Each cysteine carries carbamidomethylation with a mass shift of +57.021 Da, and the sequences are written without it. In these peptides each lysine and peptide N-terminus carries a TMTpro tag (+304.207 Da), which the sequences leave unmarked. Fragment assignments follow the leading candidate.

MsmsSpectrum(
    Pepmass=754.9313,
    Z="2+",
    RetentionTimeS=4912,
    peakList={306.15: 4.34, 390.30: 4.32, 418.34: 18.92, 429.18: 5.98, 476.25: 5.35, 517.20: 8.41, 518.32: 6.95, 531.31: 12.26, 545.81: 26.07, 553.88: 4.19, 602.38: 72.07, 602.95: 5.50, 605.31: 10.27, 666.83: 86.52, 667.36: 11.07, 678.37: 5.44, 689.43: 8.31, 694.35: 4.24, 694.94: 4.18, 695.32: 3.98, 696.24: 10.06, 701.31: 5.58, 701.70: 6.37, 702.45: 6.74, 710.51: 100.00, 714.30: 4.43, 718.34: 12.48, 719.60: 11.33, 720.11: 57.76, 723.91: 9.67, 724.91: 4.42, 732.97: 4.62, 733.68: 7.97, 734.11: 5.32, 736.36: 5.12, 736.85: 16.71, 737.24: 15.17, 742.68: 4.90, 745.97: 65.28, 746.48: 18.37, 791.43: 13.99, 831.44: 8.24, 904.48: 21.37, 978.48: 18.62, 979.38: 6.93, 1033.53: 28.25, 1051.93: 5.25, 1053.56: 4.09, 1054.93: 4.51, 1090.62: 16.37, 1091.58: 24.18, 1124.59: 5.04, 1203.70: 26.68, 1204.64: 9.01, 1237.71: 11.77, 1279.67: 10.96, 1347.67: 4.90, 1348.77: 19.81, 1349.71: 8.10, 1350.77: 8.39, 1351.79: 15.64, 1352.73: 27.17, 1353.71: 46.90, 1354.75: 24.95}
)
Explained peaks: 831.44 y8; 978.48 y9; 1091.58 y10; 418.34 b1; 531.31 b2; 678.37 b3; 1053.56 b7; 1124.59 b8; 1237.71 b9; 390.30 a1; 745.97 prec-H2O 2+; 979.38 y9 isotope
First choice: LIFCGGTALPR (0.99)
Modified residues: only the fixed ones
Elemental formula: C62[13C]7H114N16[15N]2O17S
Mass error: -1.7 ppm
Share of listed intensity explained: 18%
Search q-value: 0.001
From protein: Serine hydroxymethyltransferase (glyA, A0A291QEP3)
Location: 180-190
Taxon: Streptomyces formicae
Neutral mass: 1507.848 Da
Stretches of unproven order: C4-T7, P10-R11

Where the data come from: Sample: Streptomyces formicae. Experimental condition: material: whole-cell biomass; medium: SFM agar; time: 5 days growth. Digestion enzyme: trypsin. Measured on Orbitrap Eclipse (CID). Fragment m/z values are accurate only to about 0.5.